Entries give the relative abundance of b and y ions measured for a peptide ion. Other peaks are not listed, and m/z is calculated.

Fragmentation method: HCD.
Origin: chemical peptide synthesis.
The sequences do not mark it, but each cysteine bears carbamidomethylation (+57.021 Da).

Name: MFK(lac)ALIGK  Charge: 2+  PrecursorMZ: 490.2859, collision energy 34
(147.1128,999) y1
(204.1343,796) y2
(317.2183,323) y3
(430.3024,148) y4
(479.2323,158) b3
(501.3395,560) y5
(701.4556,713) y6
(848.5240,341) y7

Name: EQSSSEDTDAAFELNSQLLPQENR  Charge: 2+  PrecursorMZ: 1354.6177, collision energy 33
(175.1190,53) y1
(289.1619,74) y2
(643.3158,999) y5
(756.3999,224) y6
(869.4839,61) y7
(1084.5746,66) y9
(1198.6174,113) y10
(1311.7015,87) y11
(1440.7441,93) y12
(1658.8496,85) y14

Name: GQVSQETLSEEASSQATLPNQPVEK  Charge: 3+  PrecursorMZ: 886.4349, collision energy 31
(147.1128,79) y1
(186.0873,405) b2
(276.1554,90) y2
(285.1557,105) b3
(372.1878,71) b4
(375.2238,28) y3
(406.2191,185) y7²⁺
(462.7611,26) y8²⁺
(472.2766,463) y4
(500.2463,31) b5
(600.3351,49) y5
(629.2889,56) b6
(699.8648,3) y13²⁺
(714.3781,77) y6
(730.3366,34) b7
(811.4308,999) y7
(843.4207,86) b8
(924.5149,148) y8
(930.4527,20) b9
(1025.5626,210) y9
(1059.4952,19) b10
(1096.5997,108) y10
(1188.5378,33) b11
(1224.6583,15) y11
(1259.5750,38) b12
(1311.6903,10) y12
(1346.6071,6) b13
(1398.7223,17) y13
(1469.7594,5) y14
(1561.6976,1) b15
(1598.8020,3) y15
(1846.8665,1) b18

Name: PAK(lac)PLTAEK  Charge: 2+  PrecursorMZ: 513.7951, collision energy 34
(147.1128,301) y1
(169.0972,223) b2
(276.1554,95) y2
(329.6921,14) y6²⁺
(340.7025,17) b6²⁺
(347.1925,115) y3
(369.2133,508) b3
(429.7502,71) y7²⁺
(448.2402,200) y4
(466.2660,32) b4
(561.3243,61) y5
(579.3501,51) b5
(658.3770,999) y6
(680.3978,26) b6
(751.4349,38) b7
(858.4931,312) y7
(880.4775,19) b8
(929.5302,403) y8

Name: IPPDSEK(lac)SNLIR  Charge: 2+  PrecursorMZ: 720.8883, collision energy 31
(175.1190,116) y1
(211.1441,117) b2
(288.2030,16) y2
(308.1969,6) b3
(401.2871,11) y3
(423.2238,9) b4
(466.2640,8) y7²⁺
(515.3300,13) y4
(520.7484,16) b9²⁺
(602.3621,19) y5
(615.8199,125) y10²⁺
(633.8325,6) b11²⁺
(664.3463,999) y11²⁺
(802.4781,15) y6
(926.4465,2) b8
(931.5207,15) y7
(1018.5527,41) y8
(1040.4895,7) b9
(1133.5797,35) y9
(1153.5735,12) b10
(1230.6324,336) y10
(1327.6852,7) y11

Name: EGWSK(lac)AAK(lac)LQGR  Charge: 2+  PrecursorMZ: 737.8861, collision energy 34
(175.1190,221) y1
(187.0713,12) b2
(232.1404,194) y2
(360.1990,238) y3
(373.1506,72) b3
(460.1827,23) b4
(473.2831,309) y4
(508.2984,22) y8²⁺
(644.8541,12) y10²⁺
(660.2988,19) b5
(673.3992,272) y5
(731.3359,15) b6
(744.4363,634) y6
(815.4734,999) y7
(1015.5895,366) y8
(1102.6215,624) y9
(1288.7008,16) y10

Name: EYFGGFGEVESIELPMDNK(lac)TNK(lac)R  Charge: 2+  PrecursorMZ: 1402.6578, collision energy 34
(175.1190,65) y1
(293.1132,28) b2
(375.2350,45) y2
(489.2780,40) y3
(590.3256,49) y4
(701.2930,26) b6
(758.3144,21) b7
(790.4418,40) y5
(887.3570,32) b8
(904.4847,245) y6
(1019.5116,73) y7
(1115.4680,24) b10
(1247.6049,999) y9
(1360.6890,255) y10
(1489.7316,251) y11
(1602.8156,57) y12
(1689.8477,114) y13
(1818.8903,91) y14
(1917.9586,26) y15

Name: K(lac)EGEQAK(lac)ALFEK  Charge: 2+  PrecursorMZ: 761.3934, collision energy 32
(147.1128,544) y1
(330.1660,822) b2
(358.1665,85) b6²⁺
(423.2238,449) y3
(439.7527,241) y7²⁺
(458.2245,309) b7²⁺
(516.2300,280) b4
(536.3079,221) y4
(607.3450,501) y5
(715.3257,20) b6
(807.4611,97) y6
(878.4982,301) y7
(1006.5568,167) y8
(1099.5630,113) b9
(1135.5994,84) y9
(1192.6208,999) y10
(1321.6635,59) y11

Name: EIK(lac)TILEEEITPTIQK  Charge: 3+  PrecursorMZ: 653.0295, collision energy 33
(147.1128,91) y1
(243.1339,108) b2
(275.1714,209) y2
(293.6816,164) y5²⁺
(344.2054,29) y6²⁺
(385.7365,20) b6²⁺
(388.2554,160) y3
(443.2500,152) b3
(489.3031,81) y4
(544.2977,123) b4
(586.3559,999) y5
(657.3818,146) b5
(687.4036,707) y6
(770.4658,107) b6
(800.4876,263) y7
(899.5084,63) b7
(929.5302,133) y8
(1028.5510,34) b8
(1058.5729,88) y9
(1157.5936,25) b9
(1187.6154,38) y10

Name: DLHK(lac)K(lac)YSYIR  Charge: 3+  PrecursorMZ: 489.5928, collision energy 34
(175.1190,454) y1
(229.1183,47) b2
(288.2030,266) y2
(366.1772,269) b3
(383.7083,84) b5²⁺
(451.2664,440) y3
(538.2984,999) y4
(566.2933,321) b4
(619.8300,65) y8²⁺
(701.3617,508) y5
(766.4094,215) b5
(901.4778,89) y6
(1101.5939,58) y7

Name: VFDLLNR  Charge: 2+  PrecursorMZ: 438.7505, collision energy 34
(175.1190,186) y1
(247.1441,72) b2
(289.1619,68) y2
(362.1711,69) b3
(402.2459,189) y3
(515.3300,583) y4
(588.3392,9) b5
(630.3569,999) y5
(777.4254,453) y6

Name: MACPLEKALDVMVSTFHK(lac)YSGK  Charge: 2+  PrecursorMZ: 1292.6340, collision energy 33
(147.1128,179) y1
(204.1343,236) y2
(291.1663,609) y3
(454.2296,754) y4
(614.8069,48) b11²⁺
(654.3457,728) y5
(728.3687,40) y12²⁺
(791.4046,999) y6
(938.4730,371) y7
(1039.5208,348) y8
(1126.5527,933) y9
(1225.6212,444) y10

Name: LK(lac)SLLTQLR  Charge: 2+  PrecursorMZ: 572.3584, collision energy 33
(175.1190,89) y1
(288.2030,32) y2
(314.2074,205) b2
(401.2395,85) b3
(416.2616,36) y3
(515.8164,35) y8²⁺
(517.3093,134) y4
(630.3933,172) y5
(743.4774,166) y6
(830.5094,999) y7
(1030.6255,96) y8